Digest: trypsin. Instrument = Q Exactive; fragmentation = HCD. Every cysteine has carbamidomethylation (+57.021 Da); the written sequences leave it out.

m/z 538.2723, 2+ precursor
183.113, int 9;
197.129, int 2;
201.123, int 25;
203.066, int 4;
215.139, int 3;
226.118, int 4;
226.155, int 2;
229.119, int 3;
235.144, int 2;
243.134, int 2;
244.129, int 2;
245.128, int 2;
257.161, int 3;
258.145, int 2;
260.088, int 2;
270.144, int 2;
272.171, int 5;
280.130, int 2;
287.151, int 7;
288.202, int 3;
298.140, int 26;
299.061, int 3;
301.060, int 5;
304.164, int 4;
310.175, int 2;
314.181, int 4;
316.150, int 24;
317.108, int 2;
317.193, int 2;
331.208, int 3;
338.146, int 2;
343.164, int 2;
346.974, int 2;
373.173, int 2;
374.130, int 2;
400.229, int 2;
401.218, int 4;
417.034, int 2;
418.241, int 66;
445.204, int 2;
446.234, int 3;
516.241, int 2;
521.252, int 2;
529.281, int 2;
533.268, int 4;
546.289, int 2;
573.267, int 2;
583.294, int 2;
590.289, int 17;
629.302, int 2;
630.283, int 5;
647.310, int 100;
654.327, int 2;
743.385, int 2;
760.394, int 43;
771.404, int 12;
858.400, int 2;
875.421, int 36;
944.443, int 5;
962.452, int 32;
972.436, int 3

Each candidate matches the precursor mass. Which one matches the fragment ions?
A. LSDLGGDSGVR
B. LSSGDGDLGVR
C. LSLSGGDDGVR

A. Matching the b and y ions to the spectrum gives 10 for A, 4 for B and 5 for C.

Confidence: confident
Explained peaks:
b2-H2O 183.113
b2 201.123
internal-SD 203.066
internal-SGV-H2O 226.118
internal-DL 229.119
internal-SGV 244.129
y2-NH3 257.161
internal-GDS 260.088
b3-H2O 298.140
y3-NH3 314.181
b3 316.150
internal-GGDS 317.108
y3 331.208
internal-SDLG 373.173
y4-H2O 400.229
y4-NH3 401.218
y4 418.241
y5-NH3 516.241
y5 533.268
y6-NH3 573.267
y6 590.289
y7-H2O 629.302
y7-NH3 630.283
y7 647.310
y8 760.394
y9-NH3 858.400
y9 875.421
y10-H2O 944.443
y10 962.452